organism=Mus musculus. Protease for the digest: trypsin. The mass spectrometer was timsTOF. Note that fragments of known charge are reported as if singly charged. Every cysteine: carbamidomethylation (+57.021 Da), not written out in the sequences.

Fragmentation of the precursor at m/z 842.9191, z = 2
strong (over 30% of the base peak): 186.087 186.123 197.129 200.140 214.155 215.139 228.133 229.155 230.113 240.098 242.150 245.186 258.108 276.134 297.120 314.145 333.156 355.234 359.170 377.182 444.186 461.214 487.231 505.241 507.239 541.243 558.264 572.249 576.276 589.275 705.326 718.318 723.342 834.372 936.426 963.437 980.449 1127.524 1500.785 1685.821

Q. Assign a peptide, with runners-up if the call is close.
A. AGTFQAFEQFGQQLL [99%]

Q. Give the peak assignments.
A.
230.113	b3
245.186	y2
314.145	internal GQQ
333.156	internal QFG
355.234	y3-H2O
359.170	b4-H2O
377.182	b4
461.214	internal QFGQ
487.231	b5-H2O
505.241	b5
558.264	b6-H2O
576.276	b6
705.326	b7-H2O
723.342	b7
834.372	b8-H2O
980.449	b9
1127.524	b10

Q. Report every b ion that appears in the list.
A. b3, b4, b5, b6, b7, b9 and b10.

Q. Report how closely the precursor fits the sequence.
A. The m/z should be 842.9201 in theory, so the error is -1.2 ppm.

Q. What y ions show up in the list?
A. y2.

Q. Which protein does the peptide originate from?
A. Spectrin alpha chain, non-erythrocytic 1 (Sptan1, P16546), residues 1392 to 1406.